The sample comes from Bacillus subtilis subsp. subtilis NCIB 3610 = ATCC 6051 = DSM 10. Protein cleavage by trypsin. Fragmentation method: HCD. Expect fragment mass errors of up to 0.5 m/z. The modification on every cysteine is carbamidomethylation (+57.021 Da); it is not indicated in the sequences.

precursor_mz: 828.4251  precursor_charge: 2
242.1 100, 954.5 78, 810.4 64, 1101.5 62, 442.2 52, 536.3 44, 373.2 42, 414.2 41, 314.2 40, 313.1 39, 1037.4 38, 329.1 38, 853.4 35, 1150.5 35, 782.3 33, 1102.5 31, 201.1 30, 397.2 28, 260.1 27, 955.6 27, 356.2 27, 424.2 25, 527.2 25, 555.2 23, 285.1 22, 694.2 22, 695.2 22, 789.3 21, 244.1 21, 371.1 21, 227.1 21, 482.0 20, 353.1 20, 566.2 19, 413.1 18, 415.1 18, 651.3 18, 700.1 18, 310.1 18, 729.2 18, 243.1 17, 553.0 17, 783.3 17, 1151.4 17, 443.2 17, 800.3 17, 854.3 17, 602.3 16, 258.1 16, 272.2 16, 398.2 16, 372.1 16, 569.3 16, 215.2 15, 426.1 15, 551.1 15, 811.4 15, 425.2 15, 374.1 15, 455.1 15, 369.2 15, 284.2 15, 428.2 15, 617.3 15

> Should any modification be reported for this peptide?
Yes. Modification entry: oxidation on M7.

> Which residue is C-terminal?
K = lysine.

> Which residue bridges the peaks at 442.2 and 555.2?
The residue mass of leucine or isoleucine (L/I) is 113.1, which matches the gap of 113.0.

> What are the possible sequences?
AGIAEIM[+15.9949]TAMDYLIK - 99%

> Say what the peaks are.
242.1: b(3) or y(2)-H2O
260.1: y(2)
285.1: a(4)
313.1: b(4)
356.2: y(3)-NH3
373.2: y(3)
374.1: y(3) 13C
414.2: a(5)
424.2: b(5)-H2O
442.2: b(5)
443.2: b(5) 13C
527.2: a(6)
536.3: y(4)
555.2: b(6)
651.3: y(5)
782.3: y(6)
783.3: y(6) 13C
853.4: y(7)
854.3: y(7) 13C
954.5: y(8)
955.6: y(8) 13C
1101.5: y(9)
1102.5: y(9) 13C